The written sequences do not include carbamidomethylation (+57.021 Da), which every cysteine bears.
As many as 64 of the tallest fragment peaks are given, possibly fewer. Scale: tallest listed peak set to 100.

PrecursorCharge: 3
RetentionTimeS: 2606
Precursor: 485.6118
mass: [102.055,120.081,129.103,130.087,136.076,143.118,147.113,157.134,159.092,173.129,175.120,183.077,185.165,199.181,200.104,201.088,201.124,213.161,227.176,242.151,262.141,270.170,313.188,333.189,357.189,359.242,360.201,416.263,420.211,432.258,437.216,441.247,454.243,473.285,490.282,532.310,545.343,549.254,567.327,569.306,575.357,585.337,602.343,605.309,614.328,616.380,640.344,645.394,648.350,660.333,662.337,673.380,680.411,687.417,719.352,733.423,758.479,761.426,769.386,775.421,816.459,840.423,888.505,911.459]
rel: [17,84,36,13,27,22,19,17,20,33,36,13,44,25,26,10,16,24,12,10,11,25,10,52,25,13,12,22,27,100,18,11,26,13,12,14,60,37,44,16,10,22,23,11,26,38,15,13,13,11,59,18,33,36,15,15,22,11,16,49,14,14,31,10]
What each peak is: 147.11: y1 +K; 262.14: y2 +D; 420.21: y4 +SA; 549.25: y5 +E; 662.34: y6 +L; 775.42: y7 +I; 888.51: y8 +I; 357.19: b3 +NKN; 454.24: b4 +P; 567.33: b5 +L; 680.41: b6 +I; 129.10: y1-H2O; 130.09: y1-NH3; 437.22: b4-NH3; 102.06: immonium E
Leading candidate: NKNPLIILESADK (very high, 99%)
Precursor mass error: -0.3 ppm | Bonds covered: 9 of 12 | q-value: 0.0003 | Observed mass: 1453.814 Da
Probable co-eluting peptide: AQLQQAEAALVSAR [z=3] - 175.12: y1; 200.10: b2; 313.19: b3; 333.19: y3; 432.26: y4; 441.25: b4; 545.34: y5; 569.31: b5; 616.38: y6; 640.34: b6; 687.42: y7; 769.39: b7; 816.46: y8; 840.42: b8; 911.46: b9

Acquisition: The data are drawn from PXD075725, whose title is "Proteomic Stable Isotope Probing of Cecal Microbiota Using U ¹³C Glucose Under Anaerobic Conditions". Sample conditions: organism: mouse cecal microbiota; treatment: 100% U-13C glucose labelling; medium: deoxygenated M9 medium with 0.3 g/L sodium thioglycolate; setting: anaerobic incubation. Protease used: trypsin. Acquired on Orbitrap Fusion Lumos with HCD.